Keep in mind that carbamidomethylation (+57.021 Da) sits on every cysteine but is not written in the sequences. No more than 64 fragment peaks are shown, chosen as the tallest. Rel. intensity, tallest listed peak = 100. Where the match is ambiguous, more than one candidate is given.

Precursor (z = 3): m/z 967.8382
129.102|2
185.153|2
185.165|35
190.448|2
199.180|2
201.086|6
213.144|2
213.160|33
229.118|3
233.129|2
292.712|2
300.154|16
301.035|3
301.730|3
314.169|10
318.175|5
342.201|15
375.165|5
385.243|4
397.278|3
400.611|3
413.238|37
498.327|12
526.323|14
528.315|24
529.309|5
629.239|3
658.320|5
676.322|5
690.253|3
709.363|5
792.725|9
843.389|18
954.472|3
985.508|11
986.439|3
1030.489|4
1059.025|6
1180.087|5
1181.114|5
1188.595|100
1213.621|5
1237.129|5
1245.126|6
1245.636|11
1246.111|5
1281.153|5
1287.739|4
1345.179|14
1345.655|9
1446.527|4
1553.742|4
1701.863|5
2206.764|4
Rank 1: LVEALPYNTSLVEMKIDNQSQPLGNK
P(correct): 90%
Close rivals: none close
Chemical formula: C127H209N33O42S
Theoretical neutral mass: 2900.4954 Da
Explained intensity: 72%
Cleavages seen: 8 of 25
Protein: Tropomodulin-1 (TMOD1, P28289)
Location: 272-297
Taxon: Homo sapiens
Peak identities:
| m/z | ion |
|---|---|
| 129.102 | y1-H2O |
| 185.165 | a2 |
| 201.086 | int(EA) |
| 213.160 | b2 |
| 229.118 | int(VE) |
| 300.154 | int(VEA) |
| 314.169 | int(EAL) |
| 318.175 | y3 |
| 342.201 | b3 |
| 375.165 | int(PYN) |
| 385.243 | a4 |
| 413.238 | b4 |
| 498.327 | a5 |
| 526.323 | b5 |
| 528.315 | y5 |
| 985.508 | y9 |
| 1180.087 | y21-NH3²⁺ |
| 1188.595 | y21²⁺ |
| 1213.621 | y11 |
| 1245.126 | y22²⁺ |
| 1245.636 | y22²⁺ iso1 |
| 1345.179 | y24²⁺ |

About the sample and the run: The sample is from Homo sapiens. The peptides result from digestion with trypsin. Fragmentation used: HCD.